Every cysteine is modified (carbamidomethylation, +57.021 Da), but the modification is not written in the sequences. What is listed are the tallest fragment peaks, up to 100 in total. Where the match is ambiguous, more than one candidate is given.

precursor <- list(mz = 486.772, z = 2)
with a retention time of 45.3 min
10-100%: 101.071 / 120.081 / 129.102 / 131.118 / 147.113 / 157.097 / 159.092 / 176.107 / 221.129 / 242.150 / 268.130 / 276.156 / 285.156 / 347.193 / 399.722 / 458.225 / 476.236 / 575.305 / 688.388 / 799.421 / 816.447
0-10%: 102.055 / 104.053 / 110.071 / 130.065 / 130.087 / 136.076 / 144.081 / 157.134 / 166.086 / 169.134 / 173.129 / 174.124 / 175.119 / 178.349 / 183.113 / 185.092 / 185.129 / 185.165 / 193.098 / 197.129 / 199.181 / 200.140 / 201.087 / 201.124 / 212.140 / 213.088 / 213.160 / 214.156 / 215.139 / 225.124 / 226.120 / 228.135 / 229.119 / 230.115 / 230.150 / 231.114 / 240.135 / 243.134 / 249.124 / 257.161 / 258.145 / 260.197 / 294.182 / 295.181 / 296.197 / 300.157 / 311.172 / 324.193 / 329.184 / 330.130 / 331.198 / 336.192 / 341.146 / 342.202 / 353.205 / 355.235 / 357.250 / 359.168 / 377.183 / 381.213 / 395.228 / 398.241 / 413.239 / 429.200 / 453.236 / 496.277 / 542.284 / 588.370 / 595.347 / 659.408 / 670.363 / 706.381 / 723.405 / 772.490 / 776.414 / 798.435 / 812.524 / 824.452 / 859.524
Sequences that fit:
  [Carbamyl]-LQLVEAEK, 85%
  anything else, 15%
Formula: C42H73N11O15
Calculated monoisotopic mass: 971.5288 Da
Share of listed intensity explained: 62%
Bond coverage: 7 of 7
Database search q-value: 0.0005
Marked peaks:
* 688.388 = y6
* 129.102 = a1
* 575.305 = y5
* 242.150 = internal QL
* 476.236 = y4
* 101.071 = imm. Q
* 285.156 = b2
* 816.447 = y7
* 799.421 = y7-NH3
* 157.097 = b1
* 347.193 = y3
* 399.722 = y7-H2O^2
* 147.113 = y1
* 276.156 = y2
* 268.130 = b2-NH3
* 458.225 = y4-H2O
* 398.241 = b3
* 201.124 = internal VE-CO
* 130.087 = y1-NH3
* 258.145 = y2-H2O
* 213.160 = internal LV
* 229.119 = internal VE
* 214.156 = internal QL-CO
* 185.165 = internal LV-CO
* 102.055 = imm. E
* 798.435 = y7-H2O
* 413.239 = internal LVEA
* 329.184 = y3-H2O
* 300.157 = internal VEA
* 324.193 = internal LVE-H2O
* 342.202 = internal LVE
* 257.161 = a2
* 201.087 = internal EA
* 330.130 = internal EAE
* 381.213 = b3-NH3
* 429.200 = internal VEAE

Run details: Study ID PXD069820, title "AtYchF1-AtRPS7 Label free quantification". Sample species: Arabidopsis thaliana. Experimental condition: material: whole seedlings; time: 11 days old. Digestion was done with trypsin. Fragmentation by HCD; spectra measured on Orbitrap Fusion Lumos.